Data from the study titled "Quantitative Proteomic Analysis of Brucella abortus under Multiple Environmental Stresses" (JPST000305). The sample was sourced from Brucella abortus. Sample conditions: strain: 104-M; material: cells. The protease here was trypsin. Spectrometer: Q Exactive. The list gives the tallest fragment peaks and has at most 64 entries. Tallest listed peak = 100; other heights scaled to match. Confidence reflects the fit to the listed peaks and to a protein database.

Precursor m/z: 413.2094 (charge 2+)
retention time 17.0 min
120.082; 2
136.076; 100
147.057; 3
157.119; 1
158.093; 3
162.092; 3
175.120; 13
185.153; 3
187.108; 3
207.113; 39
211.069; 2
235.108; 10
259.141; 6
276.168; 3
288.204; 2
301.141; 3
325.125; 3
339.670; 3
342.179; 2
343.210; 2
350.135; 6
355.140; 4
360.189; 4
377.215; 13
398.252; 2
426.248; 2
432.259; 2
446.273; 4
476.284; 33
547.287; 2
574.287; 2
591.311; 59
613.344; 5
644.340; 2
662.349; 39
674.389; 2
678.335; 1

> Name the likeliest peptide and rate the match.
YADVTTR
Certainty: very high
Close rivals: none

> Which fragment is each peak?
immonium Y 136.076, y1-NH3 158.093, y1 175.120, a2 207.113, b2 235.108, y2-NH3 259.141, y2 276.168, b3 350.135, y3-NH3 360.189, y3 377.215, y4 476.284, y5-NH3 574.287, y5 591.311, y6-H2O 644.340, y6 662.349

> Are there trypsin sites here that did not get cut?
Count: 0.

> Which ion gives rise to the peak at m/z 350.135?
The ion b3 accounts for m/z 350.135: the first 3 residues (YAD), charge 1+.